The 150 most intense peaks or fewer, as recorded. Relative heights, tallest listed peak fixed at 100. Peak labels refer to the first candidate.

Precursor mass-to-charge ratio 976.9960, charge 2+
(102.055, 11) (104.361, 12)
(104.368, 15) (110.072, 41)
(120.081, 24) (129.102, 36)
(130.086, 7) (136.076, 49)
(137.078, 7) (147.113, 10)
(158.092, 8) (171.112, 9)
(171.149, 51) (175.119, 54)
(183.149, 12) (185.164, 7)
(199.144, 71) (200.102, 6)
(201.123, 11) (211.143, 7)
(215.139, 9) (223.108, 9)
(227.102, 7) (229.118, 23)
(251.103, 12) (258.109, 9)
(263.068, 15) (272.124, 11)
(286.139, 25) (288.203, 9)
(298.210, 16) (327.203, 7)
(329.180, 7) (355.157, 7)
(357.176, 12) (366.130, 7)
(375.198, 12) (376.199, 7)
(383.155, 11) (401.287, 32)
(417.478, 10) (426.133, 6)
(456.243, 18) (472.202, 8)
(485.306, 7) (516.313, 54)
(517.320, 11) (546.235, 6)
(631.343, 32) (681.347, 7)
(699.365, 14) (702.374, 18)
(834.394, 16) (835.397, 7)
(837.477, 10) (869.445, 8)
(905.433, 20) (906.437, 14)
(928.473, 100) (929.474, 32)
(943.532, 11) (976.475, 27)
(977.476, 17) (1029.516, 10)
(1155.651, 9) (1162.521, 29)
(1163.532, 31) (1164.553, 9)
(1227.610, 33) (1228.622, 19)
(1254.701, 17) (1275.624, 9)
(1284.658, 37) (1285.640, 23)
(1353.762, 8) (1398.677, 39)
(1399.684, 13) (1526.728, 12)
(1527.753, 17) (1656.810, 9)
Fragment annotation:
- 928.473: y8
- 199.144: b2
- 516.313: y4
- 175.119: y1
- 171.149: a2
- 1398.677: y13
- 1284.658: y12
- 1227.610: y11
- 929.474: y8 iso1
- 401.287: y3
- 631.343: y5
- 286.139: internal VEG
- 229.118: internal VE
- 1228.622: y11 iso1
- 702.374: y6
- 298.210: b3
- 1399.684: y13 iso1
- 357.176: internal VEGA
- 1526.728: y15
- 517.320: y4 iso1
- 102.055: immonium E
- 201.123: internal VE-CO
- 1029.516: y9
- 258.109: internal EGA
- 288.203: y2
- 158.092: y1-NH3
- 227.102: internal PE
Interpretation: VVVEGANGPTTPEADDILR
Chance of being right: 0.99
Elemental formula: C83H137N23O31
Precursor error: -3.9 ppm
Bonds covered: 14 of 18
Species: Bordetella bronchiseptica
Observed mass: 1951.977 Da
Order not fixed by the main ion series: G5-A6, P9-T10, P12-E13

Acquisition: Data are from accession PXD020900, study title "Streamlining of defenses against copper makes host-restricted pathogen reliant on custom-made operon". The origin of the sample is Bordetella bronchiseptica. The study examines how Bordetella species cope with copper excess. Bacteria grown in Stainer-Scholte medium with or without 2 mM CuSO4 were analysed by shotgun proteomics of soluble and insoluble fractions to find copper-induced proteins. Experimental condition: material: cells; medium: Stainer-Scholte medium. Protein cleavage by trypsin. Note that the instrument was Q Exactive.